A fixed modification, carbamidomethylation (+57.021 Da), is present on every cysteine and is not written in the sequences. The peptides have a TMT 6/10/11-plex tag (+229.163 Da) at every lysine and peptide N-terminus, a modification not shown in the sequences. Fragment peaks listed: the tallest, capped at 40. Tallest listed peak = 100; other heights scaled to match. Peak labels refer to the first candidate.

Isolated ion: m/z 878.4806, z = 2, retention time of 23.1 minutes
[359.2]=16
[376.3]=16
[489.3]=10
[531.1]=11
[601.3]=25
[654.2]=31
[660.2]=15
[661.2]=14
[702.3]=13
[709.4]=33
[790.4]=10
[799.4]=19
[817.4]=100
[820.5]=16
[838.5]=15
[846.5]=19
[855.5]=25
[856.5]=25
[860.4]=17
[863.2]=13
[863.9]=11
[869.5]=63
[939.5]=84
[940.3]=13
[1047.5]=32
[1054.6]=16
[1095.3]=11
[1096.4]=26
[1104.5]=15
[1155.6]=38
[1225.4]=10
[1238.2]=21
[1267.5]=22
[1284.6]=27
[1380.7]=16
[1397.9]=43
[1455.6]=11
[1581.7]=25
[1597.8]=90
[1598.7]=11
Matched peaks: 376.3 y1 | 489.3 y2 | 709.4 y4 | 838.5 y5 | 939.5 y6 | 1054.6 y7 | 1155.6 y8 | 1284.6 y9 | 1397.9 y10 | 359.2 b1 | 601.3 b3 | 702.3 b4 | 817.4 b5 | 1047.5 b7 | 1104.5 b8 | 1267.5 b9 | 1380.7 b10 | 820.5 y5-H2O | 799.4 b5-H2O | 869.5 p-H2O(2+) | 940.3 y6 isotope
What it could be:
#1 EIETDTEGYLK: high
Modifications: only the fixed ones
Calculated monoisotopic mass: 1754.9344 Da
Mass error: +7.0 ppm
Cleavages seen: 10 of 10
From protein: Sulfurtransferase TusE (tusE, Q8XD82)
Protein positions: 8-18
Organism: Escherichia coli
Residues whose order the peaks leave open: none

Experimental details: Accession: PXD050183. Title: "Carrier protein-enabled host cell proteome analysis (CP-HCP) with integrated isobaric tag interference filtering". Sampled organism(s): Escherichia coli. DH5-alpha E. coli grown in LB, lysed, trypsin-digested, TMT-labelled and multiplexed with varying carrier proteome and BSA; analysed on Orbitrap Fusion by data-dependent MS2 or SPS-MS3 with real-time search. Experimental condition: strain: DH5-alpha; material: cell lysate digest; medium: LB broth. Enzymatic digestion was performed using trypsin. The instrument was Orbitrap Fusion, and the fragmentation method was CID. MS2 resolution: low (0.5 m/z tolerance).